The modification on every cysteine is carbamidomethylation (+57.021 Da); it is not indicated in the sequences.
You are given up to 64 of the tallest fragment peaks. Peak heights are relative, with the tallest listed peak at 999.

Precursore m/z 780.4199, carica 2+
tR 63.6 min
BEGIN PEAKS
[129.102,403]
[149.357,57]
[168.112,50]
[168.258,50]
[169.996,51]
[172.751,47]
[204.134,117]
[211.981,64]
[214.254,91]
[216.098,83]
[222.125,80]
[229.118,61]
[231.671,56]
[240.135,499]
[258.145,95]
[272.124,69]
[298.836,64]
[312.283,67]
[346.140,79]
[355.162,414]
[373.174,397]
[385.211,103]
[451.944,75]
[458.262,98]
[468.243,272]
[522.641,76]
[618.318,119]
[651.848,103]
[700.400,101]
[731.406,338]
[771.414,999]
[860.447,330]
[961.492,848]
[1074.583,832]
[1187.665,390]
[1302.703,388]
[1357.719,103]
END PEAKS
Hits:
1) EKDILTELREEGK: almost certain, 99%
Modified residues: none
Monoisotopic mass: 1558.8203 Da
Mass error: +3.2 ppm
Organism: Homo sapiens
Observed mass: 1558.825 Da
Residues the ladder does not order: E1-K2, R9-E11, G12-K13
Marked peaks: 129.102 -> y1-H2O, 204.134 -> y2, 229.118 -> int DI, 240.135 -> b2-H2O, 258.145 -> b2, 355.162 -> b3-H2O, 373.174 -> b3, 468.243 -> b4-H2O, 618.318 -> y5, 651.848 -> y11++, 700.400 -> b6, 731.406 -> y6, 771.414 -> precursor-H2O++, 860.447 -> y7, 961.492 -> y8, 1074.583 -> y9, 1187.665 -> y10, 1302.703 -> y11

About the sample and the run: Species sampled: Homo sapiens. Protease for the digest: trypsin. How were the ions fragmented? By HCD.